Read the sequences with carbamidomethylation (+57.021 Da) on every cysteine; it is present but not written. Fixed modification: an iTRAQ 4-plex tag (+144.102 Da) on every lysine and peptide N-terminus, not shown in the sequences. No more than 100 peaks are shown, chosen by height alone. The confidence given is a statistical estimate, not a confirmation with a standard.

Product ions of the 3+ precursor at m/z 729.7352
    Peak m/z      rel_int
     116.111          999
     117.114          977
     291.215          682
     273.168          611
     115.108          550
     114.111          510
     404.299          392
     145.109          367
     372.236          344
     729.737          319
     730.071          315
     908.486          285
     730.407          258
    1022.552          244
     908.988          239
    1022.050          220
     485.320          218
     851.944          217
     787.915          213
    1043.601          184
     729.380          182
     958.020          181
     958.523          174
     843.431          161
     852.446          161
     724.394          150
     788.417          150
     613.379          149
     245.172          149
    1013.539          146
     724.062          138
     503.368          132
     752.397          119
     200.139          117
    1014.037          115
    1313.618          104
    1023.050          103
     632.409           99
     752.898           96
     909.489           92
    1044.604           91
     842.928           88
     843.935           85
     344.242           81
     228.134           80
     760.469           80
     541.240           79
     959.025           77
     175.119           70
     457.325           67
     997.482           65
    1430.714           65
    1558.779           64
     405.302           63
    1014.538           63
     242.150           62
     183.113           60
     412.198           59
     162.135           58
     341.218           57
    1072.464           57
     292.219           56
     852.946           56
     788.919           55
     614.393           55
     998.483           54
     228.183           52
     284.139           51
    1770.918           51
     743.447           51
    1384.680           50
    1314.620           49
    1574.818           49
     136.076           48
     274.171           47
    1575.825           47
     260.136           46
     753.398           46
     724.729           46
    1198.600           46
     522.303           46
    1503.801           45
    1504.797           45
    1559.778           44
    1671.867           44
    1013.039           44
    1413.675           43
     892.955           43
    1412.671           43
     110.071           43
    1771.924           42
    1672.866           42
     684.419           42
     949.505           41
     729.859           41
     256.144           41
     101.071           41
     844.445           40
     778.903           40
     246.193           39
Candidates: {"QVLQAGCSRPWQEVLK": "99%"}
PTMs: only the fixed ones; Calculated monoisotopic mass: 2186.1874 Da; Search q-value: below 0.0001; Precursor neutral mass: 2186.184 Da; Order not shown by the fragments: G6-R9, P10-W11
Interpreted peaks:
101.071 Imm-Q
114.111 tag reporter
115.108 tag reporter
116.111 tag reporter
117.114 tag reporter
145.109 whole tag
242.150 internal-LQ
245.172 a1
256.144 internal-PW-CO
273.168 b1
274.171 b1 isotope
284.139 internal-PW
291.215 y1
292.219 y1 isotope
341.218 internal-VLQ
344.242 a2
372.236 b2
404.299 y2
405.302 y2 isotope
412.198 internal-PWQ
457.325 a3
485.320 b3
503.368 y3
522.303 y7++
541.240 internal-PWQE
613.379 b4
632.409 y4
684.419 b5
724.062 prec-NH3+++
724.394 prec-NH3+++ isotope
724.729 prec-NH3+++ 2nd isotope
729.737 prec+++
730.071 prec+++ isotope
730.407 prec+++ 2nd isotope
743.447 y5-NH3
752.397 y11++
752.898 y11++ isotope
753.398 internal-PWQEVL
760.469 y5
778.903 y12-H2O++
787.915 y12++
788.417 y12++ isotope
788.919 y12++ 2nd isotope
842.928 b13++
843.431 y13-NH3++
843.935 y13-NH3++ isotope
851.944 y13++
852.446 y13++ isotope
852.946 y13++ 2nd isotope
908.486 y14++
908.988 y14++ isotope
909.489 y14++ 2nd isotope
949.505 y15-NH3++
958.020 y15++
958.523 y15++ isotope
959.025 y15++ 2nd isotope
1043.601 y7
1044.604 y7 isotope
1574.818 y12
1575.825 y12 isotope

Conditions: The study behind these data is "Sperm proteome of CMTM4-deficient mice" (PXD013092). The sample derives from Mus musculus. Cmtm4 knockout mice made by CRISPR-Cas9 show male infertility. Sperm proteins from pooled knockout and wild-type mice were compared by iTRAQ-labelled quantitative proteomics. Conditions of this sample: material: sperm; itraq mix: Cmtm4 knockout and wild type. For digestion, trypsin was used. Analysis was carried out on Q Exactive.